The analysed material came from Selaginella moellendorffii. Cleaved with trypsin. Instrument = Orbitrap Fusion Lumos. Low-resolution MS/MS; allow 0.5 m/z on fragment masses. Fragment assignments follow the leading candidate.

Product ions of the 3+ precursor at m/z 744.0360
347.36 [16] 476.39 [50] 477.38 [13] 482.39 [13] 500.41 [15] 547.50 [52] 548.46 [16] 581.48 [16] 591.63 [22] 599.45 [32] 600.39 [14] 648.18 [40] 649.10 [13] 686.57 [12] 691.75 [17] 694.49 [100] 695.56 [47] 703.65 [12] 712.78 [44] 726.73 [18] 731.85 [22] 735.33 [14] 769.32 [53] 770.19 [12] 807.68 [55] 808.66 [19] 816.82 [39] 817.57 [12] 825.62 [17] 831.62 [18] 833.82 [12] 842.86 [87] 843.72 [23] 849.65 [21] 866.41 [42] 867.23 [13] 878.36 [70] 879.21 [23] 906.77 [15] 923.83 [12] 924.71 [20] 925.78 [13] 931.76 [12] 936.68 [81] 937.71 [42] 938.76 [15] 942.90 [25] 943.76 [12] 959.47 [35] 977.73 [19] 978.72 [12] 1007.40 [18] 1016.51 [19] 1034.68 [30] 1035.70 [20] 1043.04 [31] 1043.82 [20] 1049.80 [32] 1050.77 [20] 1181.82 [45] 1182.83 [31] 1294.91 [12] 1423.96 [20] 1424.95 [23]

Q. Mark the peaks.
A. y(3) +EAK 347.36, y(4) +E 476.39, y(5) +A 547.50, y(6) +F 694.49, y(7) +L 807.68, y(8) +E 936.68, y(9) +I 1049.80, y(13) 2+ 691.75, y(15) 2+ +SY 816.82, y(16) 2+ +V 866.41, b(5) 500.41, b(6) +V 599.45, b(7) +S 686.57, b(8) +Y 849.65, b(10) +GA 977.73, b(11) +G 1034.68, b(12) +F 1181.82, b(12) 2+ 591.63, b(13) +I 1294.91, b(13) 2+ 648.18, b(14) +E 1423.96, b(14) 2+ 712.78, b(15) 2+ +L 769.32, b(16) 2+ +F 842.86, b(17) 2+ +A 878.36, b(18) 2+ +E 942.90, b(19) 2+ +E 1007.40, b(5)-H2O 482.39, b(6)-H2O 581.48, b(8)-H2O 831.62, b(14)-H2O 2+ 703.65, b(16)-H2O 2+ 833.82, y(4) iso1 477.38, y(5) iso1 548.46, b(6) iso1 600.39, y(6) iso1 695.56, y(7) iso1 808.66, y(8) iso1 937.71, b(10) iso1 978.72, b(11) iso1 1035.70, y(9) iso1 1050.77, b(12) iso1 1182.83

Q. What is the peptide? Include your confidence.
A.
#1 EALGEVSYGAGFIELFAEEAK: 0.99

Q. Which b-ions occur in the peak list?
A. b5, b6, b7, b8, b10, b11, b12, b13, b14, b15, b16, b17, b18 and b19.